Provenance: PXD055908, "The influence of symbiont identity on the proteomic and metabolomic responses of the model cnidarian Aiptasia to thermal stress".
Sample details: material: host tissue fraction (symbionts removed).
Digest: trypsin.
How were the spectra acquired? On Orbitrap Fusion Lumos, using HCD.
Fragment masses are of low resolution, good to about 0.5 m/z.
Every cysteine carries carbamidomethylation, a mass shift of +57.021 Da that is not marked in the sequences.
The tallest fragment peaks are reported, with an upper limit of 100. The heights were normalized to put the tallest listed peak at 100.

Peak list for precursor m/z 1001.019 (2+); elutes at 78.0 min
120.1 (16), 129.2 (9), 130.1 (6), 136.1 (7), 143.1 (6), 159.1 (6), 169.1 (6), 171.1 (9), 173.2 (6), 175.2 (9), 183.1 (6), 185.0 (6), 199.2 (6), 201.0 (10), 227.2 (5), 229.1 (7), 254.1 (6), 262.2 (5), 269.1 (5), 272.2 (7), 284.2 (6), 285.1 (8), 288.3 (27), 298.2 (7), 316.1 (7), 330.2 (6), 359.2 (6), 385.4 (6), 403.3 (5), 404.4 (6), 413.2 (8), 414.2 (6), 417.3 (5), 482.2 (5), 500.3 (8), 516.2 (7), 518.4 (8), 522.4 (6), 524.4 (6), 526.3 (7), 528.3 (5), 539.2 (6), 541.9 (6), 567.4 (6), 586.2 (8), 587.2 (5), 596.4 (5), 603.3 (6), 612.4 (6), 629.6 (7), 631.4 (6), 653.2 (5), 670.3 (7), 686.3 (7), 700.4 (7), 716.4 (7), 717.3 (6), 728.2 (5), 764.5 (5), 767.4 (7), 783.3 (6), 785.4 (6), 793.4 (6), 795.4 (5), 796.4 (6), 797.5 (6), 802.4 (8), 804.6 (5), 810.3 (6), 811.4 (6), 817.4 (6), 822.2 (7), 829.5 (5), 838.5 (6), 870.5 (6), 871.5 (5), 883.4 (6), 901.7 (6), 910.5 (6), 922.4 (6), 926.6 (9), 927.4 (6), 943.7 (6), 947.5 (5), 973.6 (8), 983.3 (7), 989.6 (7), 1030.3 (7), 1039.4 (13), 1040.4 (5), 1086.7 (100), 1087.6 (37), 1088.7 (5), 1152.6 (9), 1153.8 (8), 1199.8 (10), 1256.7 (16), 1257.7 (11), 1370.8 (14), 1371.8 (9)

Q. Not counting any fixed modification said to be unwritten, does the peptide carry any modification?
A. The answer is no.

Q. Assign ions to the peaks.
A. 175.2 y1; 288.3 y2; 629.6 y5; 716.4 y6; 829.5 y7; 989.6 y8; 1086.7 y9; 1199.8 y10; 1256.7 y11; 1370.8 y12; 229.1 b2; 316.1 b3; 518.4 b5; 631.4 b6; 802.4 b8; 612.4 y5-NH3; 298.2 b3-H2O; 500.3 b5-H2O; 785.4 b8-NH3; 201.0 a2; 603.3 a6; 1087.6 y9 M+1; 1257.7 y11 M+1; 1371.8 y12 M+1

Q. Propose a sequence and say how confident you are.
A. IDSSDLNGLPCLSILDLR (confidence 99%)

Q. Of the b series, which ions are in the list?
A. b2, b3, b5, b6 and b8.

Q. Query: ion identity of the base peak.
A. That's y9 at m/z 1086.7, in other words the last 9 residues (PCLSILDLR), charge 1+.